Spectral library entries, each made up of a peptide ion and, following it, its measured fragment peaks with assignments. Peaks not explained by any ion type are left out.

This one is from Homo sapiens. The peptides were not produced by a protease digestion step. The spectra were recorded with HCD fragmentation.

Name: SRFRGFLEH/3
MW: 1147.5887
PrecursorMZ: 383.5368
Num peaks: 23
102.055 9 E immonium
110.071 100 H immonium
120.081 96 F immonium
156.077 66 y1
177.103 34 internal-GF-CO
205.097 7 internal-GF
227.114 10 b2-NH3
244.141 6 b2
267.109 8 y2-H2O
274.159 6 b4²⁺
285.120 6 y2
302.671 6 b5²⁺
376.206 13 b6²⁺
398.205 4 y3
432.749 14 b7²⁺
453.238 6 y7²⁺
497.267 13 b8²⁺
530.287 4 b4-NH3
587.306 10 b5-NH3
723.405 4 a6
734.373 14 b6-NH3
751.404 5 b6
847.470 4 b7-NH3
Est. probability: 99%